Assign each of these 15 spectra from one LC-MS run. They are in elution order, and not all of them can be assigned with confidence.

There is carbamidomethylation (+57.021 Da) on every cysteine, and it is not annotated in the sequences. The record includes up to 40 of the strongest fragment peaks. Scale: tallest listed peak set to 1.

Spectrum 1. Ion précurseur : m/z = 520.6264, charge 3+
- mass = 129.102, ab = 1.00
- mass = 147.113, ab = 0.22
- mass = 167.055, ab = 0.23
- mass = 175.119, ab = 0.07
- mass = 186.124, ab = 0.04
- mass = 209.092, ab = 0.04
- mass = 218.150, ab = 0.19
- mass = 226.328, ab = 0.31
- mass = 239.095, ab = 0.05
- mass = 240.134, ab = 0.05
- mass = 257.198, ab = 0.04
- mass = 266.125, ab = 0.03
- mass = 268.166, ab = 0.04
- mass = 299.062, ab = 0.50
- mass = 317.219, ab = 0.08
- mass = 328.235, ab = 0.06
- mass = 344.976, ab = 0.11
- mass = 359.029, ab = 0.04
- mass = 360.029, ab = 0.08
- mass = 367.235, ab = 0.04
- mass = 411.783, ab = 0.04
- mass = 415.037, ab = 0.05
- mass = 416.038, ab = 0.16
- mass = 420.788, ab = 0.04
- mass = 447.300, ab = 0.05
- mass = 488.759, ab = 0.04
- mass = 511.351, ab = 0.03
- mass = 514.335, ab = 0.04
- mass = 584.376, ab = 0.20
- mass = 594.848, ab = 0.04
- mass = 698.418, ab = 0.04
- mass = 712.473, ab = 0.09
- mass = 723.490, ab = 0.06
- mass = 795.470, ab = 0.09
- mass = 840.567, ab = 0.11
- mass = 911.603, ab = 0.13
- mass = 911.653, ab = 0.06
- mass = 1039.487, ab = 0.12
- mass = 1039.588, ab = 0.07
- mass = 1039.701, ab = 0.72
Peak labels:
ion	m/z
y1 +K	147.113
y7	698.418
y8 +P	795.470
y11²⁺ +HQK	594.848
y1-H2O	129.102
y2-H2O	257.198
y3-H2O	328.235
Hits: {"NKEHQKPTGPPAKK": 0.90}
Error: -0.4 ppm | Matched intensity: 28% | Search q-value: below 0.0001 | Precursor neutral mass: 1558.857 Da

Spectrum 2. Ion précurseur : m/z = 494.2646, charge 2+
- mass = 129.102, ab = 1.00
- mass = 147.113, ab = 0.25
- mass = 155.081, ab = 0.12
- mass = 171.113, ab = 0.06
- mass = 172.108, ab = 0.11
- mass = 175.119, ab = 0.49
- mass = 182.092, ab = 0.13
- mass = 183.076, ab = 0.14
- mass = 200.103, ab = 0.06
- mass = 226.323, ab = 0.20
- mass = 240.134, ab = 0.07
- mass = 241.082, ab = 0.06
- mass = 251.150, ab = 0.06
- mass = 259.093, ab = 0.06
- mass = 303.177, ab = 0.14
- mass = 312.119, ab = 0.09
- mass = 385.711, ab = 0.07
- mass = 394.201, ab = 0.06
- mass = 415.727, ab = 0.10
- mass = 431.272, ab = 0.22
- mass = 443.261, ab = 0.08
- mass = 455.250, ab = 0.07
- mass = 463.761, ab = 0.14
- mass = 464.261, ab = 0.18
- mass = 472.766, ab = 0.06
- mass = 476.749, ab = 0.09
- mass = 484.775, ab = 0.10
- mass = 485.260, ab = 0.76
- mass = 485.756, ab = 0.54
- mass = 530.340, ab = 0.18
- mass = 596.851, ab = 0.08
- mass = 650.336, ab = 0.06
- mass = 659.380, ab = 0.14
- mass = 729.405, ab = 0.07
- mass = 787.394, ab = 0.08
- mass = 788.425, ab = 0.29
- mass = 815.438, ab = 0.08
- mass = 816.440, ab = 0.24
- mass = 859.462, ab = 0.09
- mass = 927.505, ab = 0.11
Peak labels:
ion	m/z
y1 +R	175.119
y2 +Q	303.177
y3 +K	431.272
y4 +V	530.340
y5 +E	659.380
y6 +E	788.425
y7 +A	859.462
b2 +QA	200.103
y6-H2O²⁺	385.711
b2-H2O	182.092
b2-NH3	183.076
b3-NH3	312.119
a2	172.108
parent-H2O²⁺	485.260
parent-NH3²⁺	485.756
internal EE-H2O	241.082
internal EE	259.093
Hits: {"QAEEVKQR": 0.99}
Error: +0.1 ppm | Matched intensity: 52% | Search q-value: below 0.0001 | Protein: EF-hand domain-containing protein D2 (Efhd2, Q4FZY0) | Precursor neutral mass: 986.515 Da

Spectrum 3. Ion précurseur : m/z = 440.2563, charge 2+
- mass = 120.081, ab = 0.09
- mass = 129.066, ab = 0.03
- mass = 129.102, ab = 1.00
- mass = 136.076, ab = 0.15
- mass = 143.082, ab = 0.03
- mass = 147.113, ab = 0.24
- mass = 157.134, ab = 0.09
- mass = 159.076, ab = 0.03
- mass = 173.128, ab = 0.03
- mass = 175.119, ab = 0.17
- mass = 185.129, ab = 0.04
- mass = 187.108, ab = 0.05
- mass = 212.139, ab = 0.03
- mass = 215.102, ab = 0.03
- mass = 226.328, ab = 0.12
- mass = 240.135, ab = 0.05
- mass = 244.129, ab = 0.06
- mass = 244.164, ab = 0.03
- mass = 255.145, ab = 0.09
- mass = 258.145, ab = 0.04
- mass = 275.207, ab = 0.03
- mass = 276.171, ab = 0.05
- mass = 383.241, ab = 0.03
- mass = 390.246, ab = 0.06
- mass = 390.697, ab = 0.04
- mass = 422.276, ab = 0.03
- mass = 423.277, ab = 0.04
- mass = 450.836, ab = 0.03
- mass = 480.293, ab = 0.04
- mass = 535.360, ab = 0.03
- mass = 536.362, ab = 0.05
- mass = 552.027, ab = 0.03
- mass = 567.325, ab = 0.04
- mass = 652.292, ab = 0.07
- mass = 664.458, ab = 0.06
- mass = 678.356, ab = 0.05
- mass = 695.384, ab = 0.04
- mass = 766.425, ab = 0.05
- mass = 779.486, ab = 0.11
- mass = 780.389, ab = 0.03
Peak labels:
ion	m/z
y1 +K	147.113
y3 +HV	383.241
y4 +P	480.293
y5 +S	567.325
y6 +Q	695.384
y7 +A	766.425
b2 +LA	185.129
y1-H2O	129.102
y6-NH3	678.356
a2	157.134
Hits: {"LAQSPHVK": 0.99}
Error: +0.7 ppm | Matched intensity: 49% | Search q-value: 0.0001 | Protein: Trifunctional purine biosynthetic protein adenosine-3 (Gart, A6JLG8) | Precursor neutral mass: 878.498 Da

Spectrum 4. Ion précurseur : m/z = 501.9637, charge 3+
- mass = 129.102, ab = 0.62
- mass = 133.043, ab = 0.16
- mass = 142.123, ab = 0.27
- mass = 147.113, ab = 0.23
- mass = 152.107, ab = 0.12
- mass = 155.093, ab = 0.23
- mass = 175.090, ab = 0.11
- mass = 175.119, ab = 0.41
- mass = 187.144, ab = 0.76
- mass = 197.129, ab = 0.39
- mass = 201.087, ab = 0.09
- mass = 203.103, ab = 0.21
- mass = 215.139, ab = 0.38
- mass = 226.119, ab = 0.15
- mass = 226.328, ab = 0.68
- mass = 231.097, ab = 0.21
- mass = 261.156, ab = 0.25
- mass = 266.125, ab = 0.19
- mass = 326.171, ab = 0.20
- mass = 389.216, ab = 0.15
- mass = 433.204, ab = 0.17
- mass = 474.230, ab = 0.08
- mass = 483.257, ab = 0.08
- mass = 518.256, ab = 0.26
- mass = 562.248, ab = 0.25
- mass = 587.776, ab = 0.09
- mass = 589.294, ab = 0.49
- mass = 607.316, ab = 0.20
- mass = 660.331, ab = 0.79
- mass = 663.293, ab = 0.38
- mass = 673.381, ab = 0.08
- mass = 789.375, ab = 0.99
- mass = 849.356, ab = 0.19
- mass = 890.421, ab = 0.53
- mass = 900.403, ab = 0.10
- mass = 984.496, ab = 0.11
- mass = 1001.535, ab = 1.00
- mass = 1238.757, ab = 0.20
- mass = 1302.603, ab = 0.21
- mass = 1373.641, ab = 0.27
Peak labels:
ion	m/z
y1 +K	147.113
y12	1238.757
b2 +HQ	266.125
y1-H2O	129.102
Hits: {"HQPGGGKVQIINKK": 0.60}
Precursor neutral mass: 1502.869 Da
Likely co-fragmented peptide: LTEAAEQNK, charge 2, m/z 502.26; its peaks: b2 215.139, y2 261.156, y3 389.216, y4 518.256, y5 589.294, y6 660.331, y7 789.375, y8 890.421

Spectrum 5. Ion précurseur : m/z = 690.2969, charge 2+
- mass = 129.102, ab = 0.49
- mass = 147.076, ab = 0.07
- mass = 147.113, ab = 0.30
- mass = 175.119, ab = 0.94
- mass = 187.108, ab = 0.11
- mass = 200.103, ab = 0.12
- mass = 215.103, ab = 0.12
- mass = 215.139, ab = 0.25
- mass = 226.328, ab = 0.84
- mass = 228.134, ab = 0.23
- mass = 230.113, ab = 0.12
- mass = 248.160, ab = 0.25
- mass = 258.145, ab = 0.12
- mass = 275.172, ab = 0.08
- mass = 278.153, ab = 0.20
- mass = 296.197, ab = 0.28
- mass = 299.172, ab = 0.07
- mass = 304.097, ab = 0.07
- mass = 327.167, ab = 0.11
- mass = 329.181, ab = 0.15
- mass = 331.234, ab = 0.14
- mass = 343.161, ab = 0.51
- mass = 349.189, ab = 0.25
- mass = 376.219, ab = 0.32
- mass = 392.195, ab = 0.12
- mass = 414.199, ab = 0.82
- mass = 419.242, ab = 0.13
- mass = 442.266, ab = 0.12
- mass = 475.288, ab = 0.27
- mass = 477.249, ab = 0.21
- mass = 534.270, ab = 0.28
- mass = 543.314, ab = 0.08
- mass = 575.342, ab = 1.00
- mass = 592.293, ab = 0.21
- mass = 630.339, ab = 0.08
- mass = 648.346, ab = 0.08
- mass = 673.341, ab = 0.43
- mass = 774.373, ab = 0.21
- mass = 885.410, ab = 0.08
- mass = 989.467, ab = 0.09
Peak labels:
ion	m/z
y1 +K	147.113
y2 +Q	275.172
y7	774.373
y9 +SQ	989.467
b3 +MGD	304.097
y1-H2O	129.102
y2-NH3	258.145
y8-NH3	885.410
Hits: {"MGDSSQGDNNVQK": 0.90}
Error: +0.7 ppm | Matched intensity: 14% | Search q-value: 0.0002 | Precursor neutral mass: 1378.579 Da

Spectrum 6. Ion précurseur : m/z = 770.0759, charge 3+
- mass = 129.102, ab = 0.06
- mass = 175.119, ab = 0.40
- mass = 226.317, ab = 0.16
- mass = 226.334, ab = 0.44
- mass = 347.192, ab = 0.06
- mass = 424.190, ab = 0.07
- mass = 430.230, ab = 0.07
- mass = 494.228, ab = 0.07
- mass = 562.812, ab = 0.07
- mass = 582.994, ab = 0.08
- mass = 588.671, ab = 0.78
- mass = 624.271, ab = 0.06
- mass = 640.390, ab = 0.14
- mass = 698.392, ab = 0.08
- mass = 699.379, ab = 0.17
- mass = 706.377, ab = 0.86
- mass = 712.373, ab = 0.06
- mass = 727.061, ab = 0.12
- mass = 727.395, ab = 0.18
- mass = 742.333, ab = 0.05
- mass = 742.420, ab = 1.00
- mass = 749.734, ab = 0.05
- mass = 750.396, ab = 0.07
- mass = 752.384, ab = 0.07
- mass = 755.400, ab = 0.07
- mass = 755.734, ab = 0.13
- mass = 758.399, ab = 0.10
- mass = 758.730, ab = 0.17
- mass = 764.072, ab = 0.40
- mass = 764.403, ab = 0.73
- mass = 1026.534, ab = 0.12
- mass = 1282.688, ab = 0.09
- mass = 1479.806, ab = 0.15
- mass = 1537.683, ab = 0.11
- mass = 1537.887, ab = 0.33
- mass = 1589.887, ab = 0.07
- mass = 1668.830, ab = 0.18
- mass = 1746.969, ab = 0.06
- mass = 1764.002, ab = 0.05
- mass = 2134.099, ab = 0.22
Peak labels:
ion	m/z
y1 +R	175.119
y5	640.390
y9	1026.534
y13	1479.806
y15 +KR	1764.002
y20³⁺	727.061
b12	1282.688
b16	1668.830
b20	2134.099
y15-NH3	1746.969
parent-H2O³⁺	764.072
parent-NH3³⁺	764.403
y20³⁺+i	727.395
Hits: {"ESAAADKRPTVRPSSDVTHKR": 0.90}
Error: +0.7 ppm | Matched intensity: 35% | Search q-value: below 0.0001 | Precursor neutral mass: 2307.206 Da

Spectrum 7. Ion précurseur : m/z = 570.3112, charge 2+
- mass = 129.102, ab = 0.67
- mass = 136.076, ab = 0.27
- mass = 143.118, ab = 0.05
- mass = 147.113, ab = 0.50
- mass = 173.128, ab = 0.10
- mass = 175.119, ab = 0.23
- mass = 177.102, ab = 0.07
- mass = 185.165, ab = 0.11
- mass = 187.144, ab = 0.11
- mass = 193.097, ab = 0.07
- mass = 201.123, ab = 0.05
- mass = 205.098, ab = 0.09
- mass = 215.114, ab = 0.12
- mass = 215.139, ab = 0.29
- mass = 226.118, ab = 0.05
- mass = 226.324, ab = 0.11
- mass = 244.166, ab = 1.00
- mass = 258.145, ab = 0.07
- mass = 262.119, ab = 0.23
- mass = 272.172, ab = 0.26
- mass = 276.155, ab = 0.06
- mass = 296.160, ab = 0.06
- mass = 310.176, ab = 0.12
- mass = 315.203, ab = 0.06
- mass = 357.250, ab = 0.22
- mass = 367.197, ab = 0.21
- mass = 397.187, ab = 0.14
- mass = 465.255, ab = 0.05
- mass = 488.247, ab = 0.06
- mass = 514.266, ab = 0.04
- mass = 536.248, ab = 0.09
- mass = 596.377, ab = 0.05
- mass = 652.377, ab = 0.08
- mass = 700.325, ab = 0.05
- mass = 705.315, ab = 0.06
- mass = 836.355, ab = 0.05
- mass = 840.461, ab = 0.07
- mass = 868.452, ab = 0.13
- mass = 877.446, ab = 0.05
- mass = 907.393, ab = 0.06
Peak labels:
ion	m/z
y1 +R	175.119
y2 +P	272.172
y4 +SE	488.247
y6 +PD	700.325
b6	652.377
b8 +SE	868.452
a2	143.118
a8	840.461
Hits: {"AVLRPDSEPR": 0.90}
Error: -1.4 ppm | Matched intensity: 15% | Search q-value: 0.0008 | Protein: Cholecystokinin (Cck, P01355) | Precursor neutral mass: 1138.608 Da

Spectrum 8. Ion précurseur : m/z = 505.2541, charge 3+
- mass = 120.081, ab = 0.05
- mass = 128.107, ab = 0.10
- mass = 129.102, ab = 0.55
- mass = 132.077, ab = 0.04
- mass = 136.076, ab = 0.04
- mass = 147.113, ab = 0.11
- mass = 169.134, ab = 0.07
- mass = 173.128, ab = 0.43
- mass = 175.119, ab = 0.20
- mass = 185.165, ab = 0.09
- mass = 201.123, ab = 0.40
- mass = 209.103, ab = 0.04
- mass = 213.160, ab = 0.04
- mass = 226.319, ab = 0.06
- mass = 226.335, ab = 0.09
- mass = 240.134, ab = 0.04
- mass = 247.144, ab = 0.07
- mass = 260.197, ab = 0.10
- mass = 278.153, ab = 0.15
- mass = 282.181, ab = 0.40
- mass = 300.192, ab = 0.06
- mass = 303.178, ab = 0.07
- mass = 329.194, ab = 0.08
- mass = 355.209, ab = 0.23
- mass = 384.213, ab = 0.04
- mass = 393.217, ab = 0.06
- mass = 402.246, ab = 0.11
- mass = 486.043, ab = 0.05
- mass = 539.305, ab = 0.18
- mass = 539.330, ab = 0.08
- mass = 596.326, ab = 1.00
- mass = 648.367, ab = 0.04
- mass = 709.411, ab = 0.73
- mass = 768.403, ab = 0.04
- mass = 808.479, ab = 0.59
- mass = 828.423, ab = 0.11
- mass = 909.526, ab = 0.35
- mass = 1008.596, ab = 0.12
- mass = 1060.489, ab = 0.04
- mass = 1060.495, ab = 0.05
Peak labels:
ion	m/z
y1 +K	147.113
y9	1060.489
y1-H2O	129.102
b2-H2O	240.134
Hits: {"KEPVPDDSDLDRK": 0.60}
Precursor neutral mass: 1512.740 Da
Likely co-fragmented peptide: VTVLGHVQR, charge 2, m/z 504.80; its peaks: y1 175.119, b2 201.123, b3 300.192, y2 303.178, y3 402.246, y4 539.305, y5 596.326, y6 709.411, y7 808.479, y8 909.526

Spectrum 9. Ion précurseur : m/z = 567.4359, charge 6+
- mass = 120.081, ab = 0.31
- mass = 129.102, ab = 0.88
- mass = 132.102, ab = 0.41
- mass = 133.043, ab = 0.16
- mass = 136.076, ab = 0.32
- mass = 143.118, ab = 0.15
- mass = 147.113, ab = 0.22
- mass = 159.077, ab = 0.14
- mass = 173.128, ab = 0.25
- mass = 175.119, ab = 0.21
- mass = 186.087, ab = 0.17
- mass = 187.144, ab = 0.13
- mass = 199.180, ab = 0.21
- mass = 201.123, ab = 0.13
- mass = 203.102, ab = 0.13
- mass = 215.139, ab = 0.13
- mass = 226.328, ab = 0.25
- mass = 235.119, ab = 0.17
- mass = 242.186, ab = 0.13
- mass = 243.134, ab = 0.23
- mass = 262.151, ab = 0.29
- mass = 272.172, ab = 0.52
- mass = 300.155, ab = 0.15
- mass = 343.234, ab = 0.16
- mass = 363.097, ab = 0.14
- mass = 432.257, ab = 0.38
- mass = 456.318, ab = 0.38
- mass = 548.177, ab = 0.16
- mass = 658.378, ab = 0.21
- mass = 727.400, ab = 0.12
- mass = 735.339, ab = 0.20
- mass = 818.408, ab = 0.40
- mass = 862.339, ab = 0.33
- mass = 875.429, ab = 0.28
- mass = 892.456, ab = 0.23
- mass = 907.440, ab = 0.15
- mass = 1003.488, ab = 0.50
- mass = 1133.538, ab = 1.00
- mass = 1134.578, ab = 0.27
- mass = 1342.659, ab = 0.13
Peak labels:
ion	m/z
y1 +R	175.119
y2 +S	262.151
y4 +GL	432.257
y27³⁺	907.440
Hits: {"APHWTSASLTEAAAHPHSPEMKDQGGSGEGLSR": 0.60}
Precursor neutral mass: 3398.572 Da
Likely co-fragmented peptide: KITISDCGQL, charge 2, m/z 567.79; its peaks: y1 132.102, b2 242.186, b3 343.234, b4 456.318, b6 658.378, b7 818.408, b8 875.429, b9 1003.488

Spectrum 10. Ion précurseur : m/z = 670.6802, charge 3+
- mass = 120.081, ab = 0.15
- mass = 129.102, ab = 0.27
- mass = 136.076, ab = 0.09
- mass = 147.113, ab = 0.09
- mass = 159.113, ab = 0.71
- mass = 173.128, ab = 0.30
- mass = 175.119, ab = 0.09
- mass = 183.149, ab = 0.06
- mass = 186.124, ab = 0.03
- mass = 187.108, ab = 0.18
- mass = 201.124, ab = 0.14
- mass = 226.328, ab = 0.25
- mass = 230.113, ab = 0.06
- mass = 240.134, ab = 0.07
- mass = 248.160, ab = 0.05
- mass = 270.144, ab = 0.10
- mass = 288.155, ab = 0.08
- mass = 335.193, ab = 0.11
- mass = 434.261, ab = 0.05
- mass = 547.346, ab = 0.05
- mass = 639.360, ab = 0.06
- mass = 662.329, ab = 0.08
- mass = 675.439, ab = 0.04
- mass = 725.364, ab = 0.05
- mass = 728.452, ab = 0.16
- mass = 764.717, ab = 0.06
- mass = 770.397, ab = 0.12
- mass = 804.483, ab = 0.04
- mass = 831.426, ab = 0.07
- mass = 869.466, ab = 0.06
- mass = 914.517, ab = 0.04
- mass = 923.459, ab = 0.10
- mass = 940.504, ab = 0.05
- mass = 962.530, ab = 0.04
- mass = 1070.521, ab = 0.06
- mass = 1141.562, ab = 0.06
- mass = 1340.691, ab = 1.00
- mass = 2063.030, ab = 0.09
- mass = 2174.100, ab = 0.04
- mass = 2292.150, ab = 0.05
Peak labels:
ion	m/z
y1 +R	175.119
y5	639.360
y6 +M	770.397
y7 +V	869.466
y8 +A	940.504
b8	923.459
b9 +F	1070.521
b10 +A	1141.562
Imm-F	120.081
Hits: {"KIHSQEEAFAVMDVLHR": 0.90}
Error: +1.7 ppm | Matched intensity: 14% | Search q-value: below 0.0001 | Precursor neutral mass: 2009.019 Da
Likely co-fragmented peptide: SVTVTQKVEEHEETFEEKLVSTK, charge 4, m/z 670.10; its peaks: y1 147.113, b2 187.108, y2 248.160, b3 288.155, y3 335.193, y4 434.261, y5 547.346, y6 675.439, y7 804.483

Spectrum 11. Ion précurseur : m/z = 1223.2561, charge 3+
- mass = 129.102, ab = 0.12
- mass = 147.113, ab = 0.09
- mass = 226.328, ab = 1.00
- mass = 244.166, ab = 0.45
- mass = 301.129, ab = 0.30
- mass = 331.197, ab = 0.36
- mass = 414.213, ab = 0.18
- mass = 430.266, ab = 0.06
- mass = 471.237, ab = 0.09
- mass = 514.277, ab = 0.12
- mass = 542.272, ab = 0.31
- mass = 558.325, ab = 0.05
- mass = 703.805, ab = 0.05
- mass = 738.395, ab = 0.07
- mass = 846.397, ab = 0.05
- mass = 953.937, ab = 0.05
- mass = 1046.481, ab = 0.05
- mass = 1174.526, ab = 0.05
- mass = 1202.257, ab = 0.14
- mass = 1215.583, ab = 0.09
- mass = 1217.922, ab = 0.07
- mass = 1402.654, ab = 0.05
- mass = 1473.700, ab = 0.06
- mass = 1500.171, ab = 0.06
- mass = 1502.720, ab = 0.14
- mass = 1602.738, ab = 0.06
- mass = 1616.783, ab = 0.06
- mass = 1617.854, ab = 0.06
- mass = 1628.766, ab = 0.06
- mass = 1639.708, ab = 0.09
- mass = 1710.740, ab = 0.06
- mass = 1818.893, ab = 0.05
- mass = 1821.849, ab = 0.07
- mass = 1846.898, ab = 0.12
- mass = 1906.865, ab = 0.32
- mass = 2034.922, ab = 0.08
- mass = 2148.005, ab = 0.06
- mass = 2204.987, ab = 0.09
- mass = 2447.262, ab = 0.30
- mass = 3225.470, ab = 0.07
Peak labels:
ion	m/z
y1 +K	147.113
y3 +PS	331.197
y5 +NI	558.325
y16	1821.849
b15	1846.898
y1-H2O	129.102
b13-H2O	1628.766
a15	1818.893
Hits: {"IMQQMSDHRYDKLTVPDDMAANCIYLNIPSK": 0.60}
Precursor neutral mass: 3666.746 Da

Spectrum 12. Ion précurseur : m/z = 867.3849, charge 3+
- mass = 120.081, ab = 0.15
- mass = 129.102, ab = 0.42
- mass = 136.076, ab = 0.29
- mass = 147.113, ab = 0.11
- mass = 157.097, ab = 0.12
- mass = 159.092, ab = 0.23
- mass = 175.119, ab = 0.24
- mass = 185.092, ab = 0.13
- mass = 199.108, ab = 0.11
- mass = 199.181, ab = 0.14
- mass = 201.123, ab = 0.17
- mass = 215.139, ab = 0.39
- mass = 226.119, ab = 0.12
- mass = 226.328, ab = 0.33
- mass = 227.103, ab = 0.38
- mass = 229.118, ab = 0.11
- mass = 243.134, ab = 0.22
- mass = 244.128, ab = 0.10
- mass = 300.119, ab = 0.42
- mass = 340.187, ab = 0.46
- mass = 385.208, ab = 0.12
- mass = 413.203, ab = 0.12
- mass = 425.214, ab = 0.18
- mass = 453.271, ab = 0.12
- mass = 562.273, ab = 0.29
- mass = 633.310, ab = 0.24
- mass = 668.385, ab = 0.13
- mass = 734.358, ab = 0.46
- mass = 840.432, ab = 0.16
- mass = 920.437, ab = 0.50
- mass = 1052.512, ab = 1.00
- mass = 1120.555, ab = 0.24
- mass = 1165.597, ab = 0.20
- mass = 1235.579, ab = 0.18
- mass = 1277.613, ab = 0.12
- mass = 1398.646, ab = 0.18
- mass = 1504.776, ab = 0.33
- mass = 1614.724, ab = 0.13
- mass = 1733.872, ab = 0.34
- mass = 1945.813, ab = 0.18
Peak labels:
ion	m/z
y1 +R	175.119
y3 +SY	425.214
y4 +H	562.273
y5 +A	633.310
y6 +T	734.358
y7 +W	920.437
y9 +SL	1120.555
y10 +D	1235.579
y11 +Y	1398.646
y13 +SE	1614.724
y16 +SED	1945.813
b2 +LE	243.134
b3 +P	340.187
a2	215.139
internal PS-CO	157.097
internal PS	185.092
internal EP-CO	199.108
internal LS	201.123
internal EP	227.103
internal DL	229.118
internal PSD	300.119
internal PSDL	413.203
Imm-Y	136.076
Imm-W	159.092
Hits: {"LEPSDLSEDSEYDSLWTAHSYR": 0.99}
Error: -0.8 ppm | Matched intensity: 60% | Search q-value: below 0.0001 | Protein: Rho guanine nucleotide exchange factor 7 (Arhgef7, A0A8I6AP31) | Precursor neutral mass: 2599.133 Da

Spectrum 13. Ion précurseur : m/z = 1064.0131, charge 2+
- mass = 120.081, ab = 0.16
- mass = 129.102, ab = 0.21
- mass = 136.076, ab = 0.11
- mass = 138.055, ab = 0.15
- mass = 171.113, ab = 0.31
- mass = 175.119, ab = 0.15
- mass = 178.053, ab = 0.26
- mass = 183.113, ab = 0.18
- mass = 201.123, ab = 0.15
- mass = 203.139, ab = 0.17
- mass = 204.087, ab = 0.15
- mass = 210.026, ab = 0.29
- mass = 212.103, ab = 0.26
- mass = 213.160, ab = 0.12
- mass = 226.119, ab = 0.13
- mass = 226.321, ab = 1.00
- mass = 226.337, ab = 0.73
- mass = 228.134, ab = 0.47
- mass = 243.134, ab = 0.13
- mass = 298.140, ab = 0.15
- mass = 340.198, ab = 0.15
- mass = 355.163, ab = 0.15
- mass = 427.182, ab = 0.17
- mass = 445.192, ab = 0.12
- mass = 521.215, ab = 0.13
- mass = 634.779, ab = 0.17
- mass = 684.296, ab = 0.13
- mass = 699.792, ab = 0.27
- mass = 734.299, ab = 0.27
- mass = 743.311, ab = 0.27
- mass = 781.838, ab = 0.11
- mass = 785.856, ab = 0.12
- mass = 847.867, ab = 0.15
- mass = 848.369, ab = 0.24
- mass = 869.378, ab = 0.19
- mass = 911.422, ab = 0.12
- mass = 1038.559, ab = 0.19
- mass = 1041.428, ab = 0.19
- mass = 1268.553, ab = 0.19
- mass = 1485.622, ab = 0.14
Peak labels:
ion	m/z
y2 +AL	203.139
b2 +LN	228.134
b8	911.422
b13	1268.553
b13²⁺	634.779
b17-H2O²⁺	847.867
b17-H2O²⁺+i	848.369
Hits: {"LNPNKDNDGGAGDLEDSLVAL": 0.60}
Precursor neutral mass: 2126.012 Da

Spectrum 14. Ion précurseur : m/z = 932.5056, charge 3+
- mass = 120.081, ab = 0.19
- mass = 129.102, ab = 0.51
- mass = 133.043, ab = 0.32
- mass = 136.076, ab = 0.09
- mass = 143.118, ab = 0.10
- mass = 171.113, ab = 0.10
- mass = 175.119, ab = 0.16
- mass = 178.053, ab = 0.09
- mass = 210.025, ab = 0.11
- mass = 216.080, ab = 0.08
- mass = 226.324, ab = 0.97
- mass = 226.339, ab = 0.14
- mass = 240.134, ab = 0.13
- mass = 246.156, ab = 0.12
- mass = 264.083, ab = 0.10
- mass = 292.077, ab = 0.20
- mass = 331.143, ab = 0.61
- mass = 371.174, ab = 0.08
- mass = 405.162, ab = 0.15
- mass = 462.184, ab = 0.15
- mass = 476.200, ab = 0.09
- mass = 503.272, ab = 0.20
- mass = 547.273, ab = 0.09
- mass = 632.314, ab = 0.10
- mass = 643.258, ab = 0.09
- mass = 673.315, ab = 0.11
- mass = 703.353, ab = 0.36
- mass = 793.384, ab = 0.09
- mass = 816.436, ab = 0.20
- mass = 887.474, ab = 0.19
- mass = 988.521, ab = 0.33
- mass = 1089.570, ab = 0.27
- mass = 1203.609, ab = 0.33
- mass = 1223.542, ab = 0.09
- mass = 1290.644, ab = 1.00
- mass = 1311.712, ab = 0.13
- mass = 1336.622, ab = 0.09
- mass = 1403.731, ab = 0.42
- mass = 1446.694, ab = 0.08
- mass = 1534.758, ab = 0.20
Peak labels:
ion	m/z
y12	1311.712
b6	673.315
y1-H2O	129.102
Hits: {"SKDDQVTVIGAGVTLHEALAAAEMLKK": 0.60}
Precursor neutral mass: 2794.495 Da
Likely co-fragmented peptide: AVCMLSNTTAIAEAWAR, charge 2, m/z 932.96; its peaks: b2 171.113, y1 175.119, y2 246.156, b3 331.143, b4 462.184, y4 503.272, y5 632.314, y6 703.353, y7 816.436, y8 887.474, y9 988.521, y10 1089.570, y11 1203.609, y12 1290.644, y13 1403.731, y14 1534.758

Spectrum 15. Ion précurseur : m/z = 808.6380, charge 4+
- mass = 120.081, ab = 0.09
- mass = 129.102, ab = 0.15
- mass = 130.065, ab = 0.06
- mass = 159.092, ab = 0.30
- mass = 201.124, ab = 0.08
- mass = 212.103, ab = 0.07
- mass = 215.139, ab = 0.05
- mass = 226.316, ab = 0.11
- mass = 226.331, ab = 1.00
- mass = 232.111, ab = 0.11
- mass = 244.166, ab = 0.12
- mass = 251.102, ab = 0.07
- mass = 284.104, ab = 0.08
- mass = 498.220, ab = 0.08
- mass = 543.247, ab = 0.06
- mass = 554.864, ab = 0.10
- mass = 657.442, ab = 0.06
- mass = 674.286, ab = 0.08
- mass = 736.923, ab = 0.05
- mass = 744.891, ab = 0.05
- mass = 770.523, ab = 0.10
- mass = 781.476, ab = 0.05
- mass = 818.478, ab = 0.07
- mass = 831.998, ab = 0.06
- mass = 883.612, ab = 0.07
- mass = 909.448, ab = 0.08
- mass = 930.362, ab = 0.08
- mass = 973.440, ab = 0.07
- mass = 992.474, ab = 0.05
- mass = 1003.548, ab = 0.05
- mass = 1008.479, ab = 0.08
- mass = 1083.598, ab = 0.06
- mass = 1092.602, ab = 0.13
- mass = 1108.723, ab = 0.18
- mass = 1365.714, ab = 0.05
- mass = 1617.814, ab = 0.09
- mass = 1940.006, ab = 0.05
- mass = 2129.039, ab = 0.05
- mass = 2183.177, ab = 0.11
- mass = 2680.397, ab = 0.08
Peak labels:
ion	m/z
y4	543.247
y5 +M	674.286
y8 +EAV	973.440
a2	251.102
Hits: {"DYEAGAGDKEKPVCTNPLSILEAVMAHCR": 0.60}
Precursor neutral mass: 3230.523 Da

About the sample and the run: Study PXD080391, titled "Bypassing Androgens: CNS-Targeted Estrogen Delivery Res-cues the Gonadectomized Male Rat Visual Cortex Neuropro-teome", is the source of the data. The sample is from Rattus norvegicus. Recorded for this sample: strain: Brown Norway; material: visual cortex. enzyme=trypsin. The mass spectrometer used for acquisition was Orbitrap Exploris 480.